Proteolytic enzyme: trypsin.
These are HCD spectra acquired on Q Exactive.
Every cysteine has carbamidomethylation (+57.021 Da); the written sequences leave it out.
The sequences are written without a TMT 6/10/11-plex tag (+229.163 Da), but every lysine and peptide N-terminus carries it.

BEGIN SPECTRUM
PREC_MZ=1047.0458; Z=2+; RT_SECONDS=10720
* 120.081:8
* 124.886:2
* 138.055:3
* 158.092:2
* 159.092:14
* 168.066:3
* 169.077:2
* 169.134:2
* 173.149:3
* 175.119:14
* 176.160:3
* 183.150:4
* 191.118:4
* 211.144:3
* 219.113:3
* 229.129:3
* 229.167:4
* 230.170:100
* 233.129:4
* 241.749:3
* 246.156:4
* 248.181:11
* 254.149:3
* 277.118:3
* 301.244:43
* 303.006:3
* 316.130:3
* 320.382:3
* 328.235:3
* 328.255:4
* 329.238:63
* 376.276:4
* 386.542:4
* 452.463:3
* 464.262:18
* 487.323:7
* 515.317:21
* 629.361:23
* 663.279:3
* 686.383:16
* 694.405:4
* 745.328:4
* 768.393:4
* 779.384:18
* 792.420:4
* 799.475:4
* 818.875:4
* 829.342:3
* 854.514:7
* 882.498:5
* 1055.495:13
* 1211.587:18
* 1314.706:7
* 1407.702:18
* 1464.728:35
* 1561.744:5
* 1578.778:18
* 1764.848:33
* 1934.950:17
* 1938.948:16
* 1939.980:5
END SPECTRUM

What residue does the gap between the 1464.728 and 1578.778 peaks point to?
The difference is 114.050, which corresponds to asparagine (N), residue mass 114.043.

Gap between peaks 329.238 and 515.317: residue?
Peak-to-peak difference 186.079; matches tryptophan (W), residue mass 186.079.

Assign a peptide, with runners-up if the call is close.
VWNGPVGVFEWEAFAR - 99%

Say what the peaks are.
ion	m/z
tag ion	230.17
b(1)+	329.24
a(1)+	301.24
y(13)+	1464.73
y(15)+	1764.85
b(3)+	629.36
b(2)+	515.32
y(6)+	779.38
y(14)+	1578.78
y(4)+	464.26
y(12)+	1407.70
y(10)+	1211.59
b(4)+	686.38
y(1)+	175.12
immonium W	159.09
y(8)+	1055.50
immonium F	120.08
b(10)+	1314.71
a(6)+	854.51
a(2)+	487.32
y(14)-NH3+	1561.74
b(6)+	882.50
y(2)+	246.16
internal AF-CO	191.12
internal FE	277.12
internal GPV	254.15
internal EW	316.13
internal AF	219.11
y(2)-NH3+	229.13
y(1)-NH3+	158.09

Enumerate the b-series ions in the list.
b1, b2, b3, b4, b6 and b10.

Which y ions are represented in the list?
y1, y2, y4, y6, y8, y10, y12, y13, y14 and y15.